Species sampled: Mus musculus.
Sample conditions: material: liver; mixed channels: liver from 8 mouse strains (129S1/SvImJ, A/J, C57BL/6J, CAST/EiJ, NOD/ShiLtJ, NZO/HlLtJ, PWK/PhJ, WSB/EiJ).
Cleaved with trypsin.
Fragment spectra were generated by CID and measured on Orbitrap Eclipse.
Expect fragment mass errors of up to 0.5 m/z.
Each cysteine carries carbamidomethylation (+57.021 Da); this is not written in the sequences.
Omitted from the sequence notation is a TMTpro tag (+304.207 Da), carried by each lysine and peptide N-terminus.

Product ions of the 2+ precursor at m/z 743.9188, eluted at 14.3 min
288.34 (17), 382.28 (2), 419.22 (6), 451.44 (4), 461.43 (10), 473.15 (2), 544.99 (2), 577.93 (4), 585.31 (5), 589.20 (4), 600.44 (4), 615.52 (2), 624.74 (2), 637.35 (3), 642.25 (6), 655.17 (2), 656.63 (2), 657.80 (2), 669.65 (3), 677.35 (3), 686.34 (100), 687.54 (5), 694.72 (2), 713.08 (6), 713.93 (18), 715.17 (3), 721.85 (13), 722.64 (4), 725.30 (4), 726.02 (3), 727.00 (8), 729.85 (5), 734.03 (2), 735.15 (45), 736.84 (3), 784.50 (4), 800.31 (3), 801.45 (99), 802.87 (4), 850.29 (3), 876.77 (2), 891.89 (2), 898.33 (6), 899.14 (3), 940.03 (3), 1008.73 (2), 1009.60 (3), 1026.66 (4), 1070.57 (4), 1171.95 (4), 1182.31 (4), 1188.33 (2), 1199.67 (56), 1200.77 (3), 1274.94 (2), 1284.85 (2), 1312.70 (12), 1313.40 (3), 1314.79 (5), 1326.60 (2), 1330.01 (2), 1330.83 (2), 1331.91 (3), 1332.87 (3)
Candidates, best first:
  RQPDTPAELR (0.99)
PTMs: only the fixed ones
Elemental formula: C57[13C]7H108N18[15N]2O20
Monoisotopic mass: 1485.8224 Da
Explained intensity: 65%
Bonds covered: 6 of 9
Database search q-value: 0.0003
Source protein: Maleylacetoacetate isomerase (Gstz1, Q9WVL0)
Organism: Mus musculus
Residues whose order the peaks leave open: P3-T5, P6-A7
Fragment assignments: 288.34 (y2); 585.31 (y5); 898.33 (y8); 461.43 (b1); 1070.57 (b7); 1199.67 (b8); 1312.70 (b9); 686.34 (y6 or b3); 801.45 (y7 or b4); 735.15 (parent-H2O++); 899.14 (y8 13C); 1200.77 (b8 13C)